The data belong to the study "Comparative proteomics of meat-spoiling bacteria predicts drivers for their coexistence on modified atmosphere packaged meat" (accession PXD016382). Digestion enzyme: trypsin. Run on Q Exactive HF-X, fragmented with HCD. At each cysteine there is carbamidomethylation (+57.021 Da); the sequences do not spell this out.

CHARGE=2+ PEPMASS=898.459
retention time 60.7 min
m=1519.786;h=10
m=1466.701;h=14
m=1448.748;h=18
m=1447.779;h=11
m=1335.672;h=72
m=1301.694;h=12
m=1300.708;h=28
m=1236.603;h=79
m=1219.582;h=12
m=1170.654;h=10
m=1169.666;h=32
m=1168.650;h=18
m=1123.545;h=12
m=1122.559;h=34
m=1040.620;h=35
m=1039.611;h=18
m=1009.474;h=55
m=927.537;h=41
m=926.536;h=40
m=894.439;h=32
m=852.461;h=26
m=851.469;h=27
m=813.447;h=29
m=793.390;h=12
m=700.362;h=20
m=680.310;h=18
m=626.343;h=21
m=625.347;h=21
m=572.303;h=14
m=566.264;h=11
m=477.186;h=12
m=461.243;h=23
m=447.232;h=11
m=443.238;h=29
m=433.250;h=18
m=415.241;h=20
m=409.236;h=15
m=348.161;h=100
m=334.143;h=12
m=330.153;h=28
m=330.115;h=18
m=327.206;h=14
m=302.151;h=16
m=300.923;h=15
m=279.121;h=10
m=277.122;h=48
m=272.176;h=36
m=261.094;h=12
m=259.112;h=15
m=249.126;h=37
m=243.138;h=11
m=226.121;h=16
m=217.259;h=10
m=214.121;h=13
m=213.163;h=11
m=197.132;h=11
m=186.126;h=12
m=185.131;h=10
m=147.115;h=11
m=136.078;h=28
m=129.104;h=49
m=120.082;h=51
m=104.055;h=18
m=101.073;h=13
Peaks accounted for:
| m/z | ion |
|---|---|
| 566.264 | y4 |
| 680.310 | y5 |
| 793.390 | y6 |
| 894.439 | y7 |
| 1009.474 | y8 |
| 1122.559 | y9 |
| 1236.603 | y10 |
| 1335.672 | y11 |
| 1448.748 | y12 |
| 1519.786 | y13 |
| 277.122 | b2 |
| 348.161 | b3 |
| 461.243 | b4 |
| 1219.582 | y10-17 |
| 259.112 | b2-18 |
| 330.153 | b3-18 |
| 443.238 | b4-18 |
| 249.126 | a2 |
| 433.250 | a4 |
| 185.131 | AI internal |
| 186.126 | VN-28 internal |
| 213.163 | IV internal |
| 214.121 | VN internal |
| 327.206 | IVN internal |
| 120.082 | imm(F) |
Top hit: EFAIVNLDTLNRFED
Conf.: very high
Explained intensity: 49%
Cleavages seen: 10 of 14
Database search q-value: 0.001
Protein: Large ribosomal subunit protein uL15 (rplO, A0AAW9K873)
Organism: Carnobacterium maltaromaticum
Order taken from the database: E1-F2, R12-D15